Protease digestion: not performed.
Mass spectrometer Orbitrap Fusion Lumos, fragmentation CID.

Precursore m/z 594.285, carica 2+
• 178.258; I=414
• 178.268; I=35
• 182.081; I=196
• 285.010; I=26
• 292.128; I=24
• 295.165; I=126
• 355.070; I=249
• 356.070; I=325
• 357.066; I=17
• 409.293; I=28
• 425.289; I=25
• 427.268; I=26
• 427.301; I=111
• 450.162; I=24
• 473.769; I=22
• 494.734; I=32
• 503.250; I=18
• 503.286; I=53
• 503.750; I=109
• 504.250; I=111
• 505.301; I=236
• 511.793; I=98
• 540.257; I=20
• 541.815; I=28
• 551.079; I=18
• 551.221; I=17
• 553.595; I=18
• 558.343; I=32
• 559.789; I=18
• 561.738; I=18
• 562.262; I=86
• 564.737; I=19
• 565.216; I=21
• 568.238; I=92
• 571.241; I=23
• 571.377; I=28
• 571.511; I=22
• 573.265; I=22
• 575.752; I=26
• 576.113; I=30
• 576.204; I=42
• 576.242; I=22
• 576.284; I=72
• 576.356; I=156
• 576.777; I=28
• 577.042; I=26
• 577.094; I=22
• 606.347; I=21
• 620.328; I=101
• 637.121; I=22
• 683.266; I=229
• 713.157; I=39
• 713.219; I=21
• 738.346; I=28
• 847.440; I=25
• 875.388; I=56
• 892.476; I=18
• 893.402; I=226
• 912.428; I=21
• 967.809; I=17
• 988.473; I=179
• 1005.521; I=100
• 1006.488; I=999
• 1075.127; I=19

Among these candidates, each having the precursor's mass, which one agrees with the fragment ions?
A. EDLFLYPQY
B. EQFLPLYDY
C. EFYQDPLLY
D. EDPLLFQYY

Final answer: C, EFYQDPLLY. Number of matched b and y ions: 2 for A, 3 for B, 8 for C and 2 for D.

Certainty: very strong
Fragment ions:
ion	m/z
b8	1006.488
y4	505.301
b5	683.266
b7	893.402
y1	182.081
b8-H2O	988.473
y2	295.165
y5	620.328
b4	568.238
b7-H2O	875.388
int(YQ)	292.128